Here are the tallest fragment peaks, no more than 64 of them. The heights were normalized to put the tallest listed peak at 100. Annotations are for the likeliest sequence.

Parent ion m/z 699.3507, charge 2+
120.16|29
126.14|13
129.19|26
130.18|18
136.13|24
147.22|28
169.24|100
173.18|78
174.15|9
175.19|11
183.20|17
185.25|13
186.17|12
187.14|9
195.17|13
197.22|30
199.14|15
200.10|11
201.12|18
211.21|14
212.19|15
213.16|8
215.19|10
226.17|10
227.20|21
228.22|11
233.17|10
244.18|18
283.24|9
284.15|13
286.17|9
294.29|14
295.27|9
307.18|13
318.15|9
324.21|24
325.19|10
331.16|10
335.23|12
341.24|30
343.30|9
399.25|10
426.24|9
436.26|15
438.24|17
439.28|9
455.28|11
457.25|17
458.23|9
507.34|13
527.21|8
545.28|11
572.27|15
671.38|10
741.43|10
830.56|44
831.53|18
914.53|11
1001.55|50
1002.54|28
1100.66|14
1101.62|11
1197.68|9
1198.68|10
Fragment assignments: 120.16 (immonium F); 129.19 (y1-18); 136.13 (immonium Y); 147.22 (y1); 173.18 (a2); 183.20 (b2-18); 201.12 (b2); 294.29 (y2); 457.25 (y3); 572.27 (y4); 671.38 (y5); 914.53 (y7); 1001.55 (y8); 1002.54 (y8+i); 1100.66 (y9); 1101.62 (y9+i); 1197.68 (y10)
Plausible peptides:
1. SIPVSDQVDYFK: confident
Calculated monoisotopic mass: 1396.6874 Da
Mass error: -0.4 ppm
Intensity explained: 36%
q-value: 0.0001
Protein: Transmembrane protein 177 (LOC113219136, A0A7M7MRH4)
Protein positions: 275-286
Observed mass: 1396.687 Da
Order not fixed by the main ion series: S1-I2, D6-Q7

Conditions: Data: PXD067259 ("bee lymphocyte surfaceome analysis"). The sample was sourced from Apis mellifera. The sample: material: hemocytes; extract: cell-surface tryptic shaving peptides. The peptides come from proteins digested with trypsin. Spectra were recorded on Orbitrap Exploris 240 using HCD fragmentation. Fragment masses are of low resolution, good to about 0.5 m/z.